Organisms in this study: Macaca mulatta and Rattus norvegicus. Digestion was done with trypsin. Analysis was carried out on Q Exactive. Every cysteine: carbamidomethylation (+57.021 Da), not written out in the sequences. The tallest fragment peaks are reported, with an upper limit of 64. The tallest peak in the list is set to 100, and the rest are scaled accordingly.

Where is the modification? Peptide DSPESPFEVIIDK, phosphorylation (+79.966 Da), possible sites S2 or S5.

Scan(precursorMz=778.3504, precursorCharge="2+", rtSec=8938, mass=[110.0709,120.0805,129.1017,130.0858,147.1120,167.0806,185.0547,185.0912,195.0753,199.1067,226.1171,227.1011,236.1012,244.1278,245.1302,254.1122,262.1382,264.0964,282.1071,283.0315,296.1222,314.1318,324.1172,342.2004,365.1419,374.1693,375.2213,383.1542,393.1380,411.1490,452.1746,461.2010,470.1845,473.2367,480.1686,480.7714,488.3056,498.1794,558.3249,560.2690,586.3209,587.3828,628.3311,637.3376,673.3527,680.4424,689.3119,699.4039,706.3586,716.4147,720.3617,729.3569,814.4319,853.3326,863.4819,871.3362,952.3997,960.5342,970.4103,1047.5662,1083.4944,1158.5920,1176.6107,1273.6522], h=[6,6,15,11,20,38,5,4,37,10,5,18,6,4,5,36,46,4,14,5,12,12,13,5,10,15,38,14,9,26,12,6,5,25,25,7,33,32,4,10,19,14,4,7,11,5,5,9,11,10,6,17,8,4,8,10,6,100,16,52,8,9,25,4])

The signal assigned to y11(2+) at 637.3376, y9 at 1047.5662 and y10 at 1176.6107 is compatible with S2 and not with S5. S2 is the site: DS(ph)PESPFEVIIDK.

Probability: 99%
Fragment annotation:
- 120.0805: imm F
- 129.1017: y1-18
- 130.0858: y1-17
- 147.1120: y1
- 167.0806: int SP-18
- 185.0547: b2-98
- 185.0912: int SP
- 199.1067: int PE-28
- 227.1011: int PE
- 244.1278: y2-18
- 262.1382: y2
- 282.1071: b3-98
- 283.0315: b2
- 296.1222: int PES-18
- 314.1318: int PES
- 342.2004: int EVI
- 374.1693: int PFE
- 375.2213: y3
- 411.1490: b4-98
- 461.2010: int ESPF
- 473.2367: int PFEV
- 480.7714: y8(2+)
- 488.3056: y4
- 498.1794: b5-98
- 586.3209: int PFEVI
- 628.3311: y11-18(2+)
- 637.3376: y11(2+)
- 699.4039: int PFEVII
- 716.4147: y6
- 729.3569: precursor-98(2+)
- 863.4819: y7
- 871.3362: b8-98
- 960.5342: y8
- 970.4103: b9-98
- 1047.5662: y9
- 1083.4944: b10-98
- 1158.5920: y10-18
- 1176.6107: y10
- 1273.6522: y11